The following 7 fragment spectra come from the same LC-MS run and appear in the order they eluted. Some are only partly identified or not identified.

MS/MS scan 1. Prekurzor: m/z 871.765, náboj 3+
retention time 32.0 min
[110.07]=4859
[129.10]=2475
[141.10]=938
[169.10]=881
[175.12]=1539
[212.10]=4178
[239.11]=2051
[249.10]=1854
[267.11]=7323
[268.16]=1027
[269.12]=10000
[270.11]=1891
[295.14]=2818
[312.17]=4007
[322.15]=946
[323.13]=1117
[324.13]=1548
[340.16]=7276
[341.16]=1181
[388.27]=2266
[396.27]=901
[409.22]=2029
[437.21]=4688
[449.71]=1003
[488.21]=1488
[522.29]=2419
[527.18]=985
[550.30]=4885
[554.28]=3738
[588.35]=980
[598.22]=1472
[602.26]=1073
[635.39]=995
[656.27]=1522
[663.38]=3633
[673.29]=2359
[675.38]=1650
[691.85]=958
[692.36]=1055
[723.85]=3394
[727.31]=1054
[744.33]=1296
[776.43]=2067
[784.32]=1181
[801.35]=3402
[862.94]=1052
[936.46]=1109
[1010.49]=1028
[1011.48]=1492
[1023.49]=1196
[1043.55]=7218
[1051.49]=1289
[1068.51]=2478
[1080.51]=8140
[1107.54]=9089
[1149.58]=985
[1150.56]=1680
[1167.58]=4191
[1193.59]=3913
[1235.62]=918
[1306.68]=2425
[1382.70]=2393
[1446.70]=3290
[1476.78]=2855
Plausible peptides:
#1 APGDFANAGPLGVPNGAPSM[Oxidation]TSAEAR[Methyl]K | 75%
#2 APGDFANAGPLGVPNGAPSM[Oxidation]TSAE[Methyl]ARK | 10%
The doubt is over which residue is modified.
Marked peaks for the first candidate: 388.27 -> y3, 588.35 -> y5, 675.38 -> y6, 776.43 -> y7, 1010.49 -> y9, 1107.54 -> y10, 554.28 -> y10 2+, 1446.70 -> y14, 723.85 -> y14 2+, 169.10 -> b2, 488.21 -> b5, 673.29 -> b7, 744.33 -> b8, 801.35 -> b9, 1011.48 -> b11, 1068.51 -> b12, 1167.58 -> b13, 129.10 -> y1-H2O, 1043.55 -> y10-CH4SO, 1382.70 -> y14-CH4SO, 691.85 -> y14-CH4SO 2+, 323.13 -> b4-H2O, 656.27 -> b7-NH3, 727.31 -> b8-NH3, 784.32 -> b9-NH3, 1051.49 -> b12-NH3, 1149.58 -> b13-H2O, 1150.56 -> b13-NH3, 141.10 -> a2, 268.16 -> internal GPL, 269.12 -> internal PNG, 270.11 -> internal PGD, 340.16 -> internal NAGP, 437.21 -> internal PNGAP, 602.26 -> internal PGDFAN, 692.36 -> y14-CH4SO 2+ M+1

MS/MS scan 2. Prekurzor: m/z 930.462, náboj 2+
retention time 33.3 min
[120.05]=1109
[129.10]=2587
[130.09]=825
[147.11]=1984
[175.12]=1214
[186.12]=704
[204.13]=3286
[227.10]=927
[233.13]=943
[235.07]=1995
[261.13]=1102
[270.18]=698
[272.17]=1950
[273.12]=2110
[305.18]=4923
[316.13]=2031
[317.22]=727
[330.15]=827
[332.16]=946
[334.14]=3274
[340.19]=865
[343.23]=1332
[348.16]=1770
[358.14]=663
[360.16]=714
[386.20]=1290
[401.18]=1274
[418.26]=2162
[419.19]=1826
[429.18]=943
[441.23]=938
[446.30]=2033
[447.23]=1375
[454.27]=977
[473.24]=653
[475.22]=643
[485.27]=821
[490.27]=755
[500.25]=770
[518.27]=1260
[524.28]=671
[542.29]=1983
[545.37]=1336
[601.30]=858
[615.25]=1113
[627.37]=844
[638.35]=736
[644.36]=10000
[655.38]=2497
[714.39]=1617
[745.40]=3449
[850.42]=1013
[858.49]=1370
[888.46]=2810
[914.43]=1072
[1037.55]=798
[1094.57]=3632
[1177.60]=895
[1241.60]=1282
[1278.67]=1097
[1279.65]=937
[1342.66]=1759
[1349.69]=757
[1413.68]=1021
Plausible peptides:
#1 VSM[Oxidation]LATM[Dioxidation]GYITPEITGK | 45%
#2 VSM[Oxidation]LATM[Dioxidation]GYITPELTGK | 45%
Mass alone cannot separate the I and L versions.
Marked peaks for the first candidate: 147.11 -> y1, 204.13 -> y2, 305.18 -> y3, 418.26 -> y4, 644.36 -> y6, 745.40 -> y7, 858.49 -> y8, 1241.60 -> y11, 1342.66 -> y12, 1413.68 -> y13, 334.14 -> b3, 447.23 -> b4, 518.27 -> b5, 129.10 -> y1-H2O, 130.09 -> y1-NH3, 186.12 -> y2-H2O, 316.13 -> b3-H2O, 454.27 -> b5-CH4SO, 500.25 -> b5-H2O, 601.30 -> b6-H2O, 490.27 -> a5, 227.10 -> internal PE, 233.13 -> internal M[Oxidation]L-CO, 235.07 -> internal SM[Oxidation], 261.13 -> internal M[Oxidation]L, 330.15 -> internal SM[Oxidation]L-H2O, 332.16 -> internal M[Oxidation]LA, 340.19 -> internal PEI, 348.16 -> internal SM[Oxidation]L, 441.23 -> internal ITPE

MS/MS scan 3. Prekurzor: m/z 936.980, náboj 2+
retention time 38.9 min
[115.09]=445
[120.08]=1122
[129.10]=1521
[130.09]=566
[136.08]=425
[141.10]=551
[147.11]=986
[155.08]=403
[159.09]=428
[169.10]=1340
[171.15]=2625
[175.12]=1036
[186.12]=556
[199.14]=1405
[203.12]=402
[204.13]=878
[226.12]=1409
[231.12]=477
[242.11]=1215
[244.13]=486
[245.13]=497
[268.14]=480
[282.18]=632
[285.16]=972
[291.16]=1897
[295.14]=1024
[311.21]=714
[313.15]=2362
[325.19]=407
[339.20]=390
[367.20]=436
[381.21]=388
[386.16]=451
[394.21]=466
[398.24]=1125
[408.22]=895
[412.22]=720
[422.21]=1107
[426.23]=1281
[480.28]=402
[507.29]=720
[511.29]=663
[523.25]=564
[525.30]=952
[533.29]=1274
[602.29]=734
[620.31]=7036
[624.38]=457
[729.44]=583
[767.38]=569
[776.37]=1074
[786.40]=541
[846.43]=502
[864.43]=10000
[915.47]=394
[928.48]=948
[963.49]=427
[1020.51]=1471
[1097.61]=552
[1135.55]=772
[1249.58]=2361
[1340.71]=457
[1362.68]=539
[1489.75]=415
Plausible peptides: no reliable match

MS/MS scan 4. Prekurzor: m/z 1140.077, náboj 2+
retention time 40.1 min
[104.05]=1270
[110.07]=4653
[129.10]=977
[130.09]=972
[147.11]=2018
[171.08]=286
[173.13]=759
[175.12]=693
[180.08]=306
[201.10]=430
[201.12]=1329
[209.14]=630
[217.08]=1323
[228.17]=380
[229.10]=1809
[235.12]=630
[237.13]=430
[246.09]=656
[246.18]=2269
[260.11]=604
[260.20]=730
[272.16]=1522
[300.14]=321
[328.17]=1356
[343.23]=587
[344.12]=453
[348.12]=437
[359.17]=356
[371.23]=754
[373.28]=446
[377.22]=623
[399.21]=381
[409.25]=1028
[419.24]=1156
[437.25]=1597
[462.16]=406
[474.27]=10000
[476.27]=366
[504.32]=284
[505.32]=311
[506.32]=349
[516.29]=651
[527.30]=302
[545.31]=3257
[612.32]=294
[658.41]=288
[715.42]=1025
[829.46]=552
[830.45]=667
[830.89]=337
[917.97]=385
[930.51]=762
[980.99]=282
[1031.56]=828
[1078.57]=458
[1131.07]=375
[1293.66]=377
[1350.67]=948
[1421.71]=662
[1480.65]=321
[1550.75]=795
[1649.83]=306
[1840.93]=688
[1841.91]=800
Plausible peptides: unidentified

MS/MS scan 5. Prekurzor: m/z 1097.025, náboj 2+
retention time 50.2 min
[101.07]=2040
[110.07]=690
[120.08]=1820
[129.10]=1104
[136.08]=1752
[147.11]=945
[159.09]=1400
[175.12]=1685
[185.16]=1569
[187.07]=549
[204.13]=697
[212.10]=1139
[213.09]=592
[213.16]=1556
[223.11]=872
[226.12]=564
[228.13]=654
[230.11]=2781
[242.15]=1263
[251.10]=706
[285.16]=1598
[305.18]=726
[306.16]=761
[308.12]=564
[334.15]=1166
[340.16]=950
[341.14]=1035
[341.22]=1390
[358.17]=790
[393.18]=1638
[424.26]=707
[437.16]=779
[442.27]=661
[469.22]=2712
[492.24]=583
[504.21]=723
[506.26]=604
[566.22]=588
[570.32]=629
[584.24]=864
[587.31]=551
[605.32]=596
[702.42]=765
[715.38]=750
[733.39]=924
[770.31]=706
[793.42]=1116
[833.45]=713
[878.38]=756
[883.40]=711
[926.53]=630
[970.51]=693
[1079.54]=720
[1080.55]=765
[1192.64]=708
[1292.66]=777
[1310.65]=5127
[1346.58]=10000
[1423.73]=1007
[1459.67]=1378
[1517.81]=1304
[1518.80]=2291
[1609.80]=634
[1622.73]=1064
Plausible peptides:
#1 VLQTQYIPQNEFFDYMR with an M+1 precursor | 99%
Marked peaks: 175.12 -> y1, 306.16 -> y2, 469.22 -> y3, 1346.58 -> y10, 1459.67 -> y11, 1622.73 -> y12, 213.16 -> b2, 341.22 -> b3, 442.27 -> b4, 570.32 -> b5, 733.39 -> b6, 424.26 -> b4-H2O, 715.38 -> b6-H2O, 185.16 -> a2, 340.16 -> internal PQN, 358.17 -> internal QTQ, 393.18 -> internal TQY, 506.26 -> internal TQYI, 101.07 -> immonium Q, 120.08 -> immonium F, 136.08 -> immonium Y

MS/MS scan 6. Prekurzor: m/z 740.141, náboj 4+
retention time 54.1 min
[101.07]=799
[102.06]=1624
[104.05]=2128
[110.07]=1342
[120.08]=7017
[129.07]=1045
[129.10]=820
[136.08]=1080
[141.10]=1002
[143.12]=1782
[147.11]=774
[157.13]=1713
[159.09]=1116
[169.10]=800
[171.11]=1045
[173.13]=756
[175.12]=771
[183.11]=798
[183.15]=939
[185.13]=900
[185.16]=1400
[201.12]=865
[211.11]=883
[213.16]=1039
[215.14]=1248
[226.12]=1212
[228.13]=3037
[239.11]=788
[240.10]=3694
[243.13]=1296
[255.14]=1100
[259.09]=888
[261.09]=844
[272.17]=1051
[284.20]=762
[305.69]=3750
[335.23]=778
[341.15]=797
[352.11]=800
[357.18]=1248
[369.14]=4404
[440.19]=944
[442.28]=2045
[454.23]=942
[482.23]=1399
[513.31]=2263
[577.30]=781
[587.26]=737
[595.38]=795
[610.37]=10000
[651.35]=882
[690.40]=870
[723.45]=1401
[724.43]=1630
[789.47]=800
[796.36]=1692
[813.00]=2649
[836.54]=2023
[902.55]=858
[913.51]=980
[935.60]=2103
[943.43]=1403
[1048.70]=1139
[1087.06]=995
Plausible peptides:
#1 LNEPPMNFMEEPLTGAHLVLIPAGLPR with an M+1 precursor | 99%
Marked peaks: 175.12 -> y1, 272.17 -> y2, 442.28 -> y4, 513.31 -> y5, 610.37 -> y6, 305.69 -> y6 2+, 723.45 -> y7, 836.54 -> y8, 935.60 -> y9, 813.00 -> y16 2+, 228.13 -> b2, 357.18 -> b3, 454.23 -> b4, 796.36 -> b7, 943.43 -> b8, 255.14 -> y2-NH3, 211.11 -> b2-NH3, 101.07 -> internal GA-CO, 129.07 -> internal GA, 141.10 -> internal PA-CO, 143.12 -> internal GL-CO, 169.10 -> internal PA, 171.11 -> internal GL, 185.16 -> internal LV-CO, 213.16 -> internal LV, 215.14 -> internal LT, 226.12 -> internal PAG, 259.09 -> internal EE, 261.09 -> internal ME, 341.15 -> internal NEP, 440.19 -> internal PPMN, 587.26 -> internal PPMNF, 102.06 -> immonium E, 104.05 -> immonium M, 110.07 -> immonium H, 120.08 -> immonium F

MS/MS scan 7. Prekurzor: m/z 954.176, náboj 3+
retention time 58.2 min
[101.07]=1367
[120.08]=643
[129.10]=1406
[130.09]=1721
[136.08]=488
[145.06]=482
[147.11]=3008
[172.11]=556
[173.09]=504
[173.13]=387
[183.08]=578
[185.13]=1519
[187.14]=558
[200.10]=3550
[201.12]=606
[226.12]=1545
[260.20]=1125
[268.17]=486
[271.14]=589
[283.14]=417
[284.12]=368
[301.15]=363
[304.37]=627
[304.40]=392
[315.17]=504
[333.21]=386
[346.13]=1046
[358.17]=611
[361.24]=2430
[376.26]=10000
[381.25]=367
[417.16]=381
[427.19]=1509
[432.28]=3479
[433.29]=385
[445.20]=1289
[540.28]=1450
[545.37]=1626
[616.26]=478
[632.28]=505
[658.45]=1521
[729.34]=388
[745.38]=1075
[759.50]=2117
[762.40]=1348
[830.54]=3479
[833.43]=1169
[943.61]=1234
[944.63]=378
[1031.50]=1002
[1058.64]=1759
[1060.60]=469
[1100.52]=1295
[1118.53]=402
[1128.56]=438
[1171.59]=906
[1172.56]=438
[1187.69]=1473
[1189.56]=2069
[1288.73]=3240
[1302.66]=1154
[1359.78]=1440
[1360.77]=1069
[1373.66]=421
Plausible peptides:
#1 TTNSIDK[Methyl]TE[Methyl]NGIAQATEDIATLIATIK | 35%
#2 TTNSID[Methyl]KTE[Methyl]NGIAQATEDIATLIATIK | 15%
#3 TTNSID[Methyl]K[Methyl]TENGIAQATEDIATLIATIK | 10%
The doubt is over which residue is modified.
Marked peaks for the first candidate: 147.11 -> y1, 260.20 -> y2, 361.24 -> y3, 432.28 -> y4, 545.37 -> y5, 658.45 -> y6, 759.50 -> y7, 830.54 -> y8, 943.61 -> y9, 1058.64 -> y10, 1187.69 -> y11, 1288.73 -> y12, 1359.78 -> y13, 632.28 -> b6, 1189.56 -> b11, 1302.66 -> b12, 129.10 -> y1-H2O, 130.09 -> y1-NH3, 1172.56 -> b11-NH3, 172.11 -> internal AQ-CO, 173.09 -> internal AT, 173.13 -> internal SI-CO, 185.13 -> internal IA, 200.10 -> internal AQ, 201.12 -> internal SI, 271.14 -> internal AQA, 283.14 -> internal QAT-H2O, 301.15 -> internal QAT, 315.17 -> internal NSI, 346.13 -> internal TED, 417.16 -> internal ATED, 101.07 -> immonium Q

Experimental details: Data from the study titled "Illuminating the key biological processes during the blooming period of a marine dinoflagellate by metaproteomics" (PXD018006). The analysed material came from Prorocentrum donghaiense. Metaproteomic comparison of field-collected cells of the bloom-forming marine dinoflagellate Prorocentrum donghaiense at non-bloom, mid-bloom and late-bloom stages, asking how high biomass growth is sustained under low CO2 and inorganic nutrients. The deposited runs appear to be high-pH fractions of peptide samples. The sample: material: cells (field phytoplankton); setting: coastal sea, dinoflagellate bloom area; extract: tryptic peptides, high-pH reversed-phase fraction. Digestion of the proteins employed trypsin. Instrument and fragmentation method: Q Exactive HF, HCD.